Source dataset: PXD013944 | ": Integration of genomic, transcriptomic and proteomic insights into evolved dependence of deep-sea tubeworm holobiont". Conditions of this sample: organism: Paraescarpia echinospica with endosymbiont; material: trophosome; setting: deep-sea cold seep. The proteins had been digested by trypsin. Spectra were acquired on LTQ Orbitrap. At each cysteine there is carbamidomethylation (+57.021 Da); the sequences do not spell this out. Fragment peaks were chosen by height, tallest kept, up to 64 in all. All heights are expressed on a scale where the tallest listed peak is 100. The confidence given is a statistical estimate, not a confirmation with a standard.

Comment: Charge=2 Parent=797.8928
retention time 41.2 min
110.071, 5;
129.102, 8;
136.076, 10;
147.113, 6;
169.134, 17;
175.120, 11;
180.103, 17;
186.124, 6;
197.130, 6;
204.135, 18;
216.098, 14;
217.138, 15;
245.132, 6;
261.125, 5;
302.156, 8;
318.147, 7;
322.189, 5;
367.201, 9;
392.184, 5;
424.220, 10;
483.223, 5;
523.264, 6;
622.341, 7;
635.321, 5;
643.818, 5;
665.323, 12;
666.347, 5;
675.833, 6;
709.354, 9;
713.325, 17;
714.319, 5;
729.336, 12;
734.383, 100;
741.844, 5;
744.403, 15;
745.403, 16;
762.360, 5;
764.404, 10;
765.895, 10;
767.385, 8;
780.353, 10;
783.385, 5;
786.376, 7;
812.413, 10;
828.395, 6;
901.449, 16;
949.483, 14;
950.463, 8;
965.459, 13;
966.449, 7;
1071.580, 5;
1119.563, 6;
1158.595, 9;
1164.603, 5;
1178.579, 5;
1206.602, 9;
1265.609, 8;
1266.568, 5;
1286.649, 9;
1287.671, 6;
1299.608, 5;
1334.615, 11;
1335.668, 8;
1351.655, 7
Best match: LMGASGIHVGTM(ox)GYGK (leaning, 80%); else LM(ox)GASGIHVGTMGYGK (doubtful, 15%)
Neutral mass: 1593.771 Da
Annotation (best match):
m/z 204.135: y2
m/z 217.138: a2
m/z 216.098: internal GAS
m/z 965.459: y9
m/z 729.336: y7
m/z 665.323: y7-64
m/z 765.895: precursor-64^2
m/z 424.220: y4
m/z 136.076: immonium Y
m/z 1286.649: y14-64
m/z 367.201: y3
m/z 1158.595: y12-64
m/z 129.102: y1-18
m/z 767.385: b8
m/z 302.156: b3
m/z 147.113: y1
m/z 828.395: y8
m/z 186.124: y2-18
m/z 245.132: b2
m/z 675.833: y14^2
m/z 483.223: y9^2
m/z 110.071: immonium H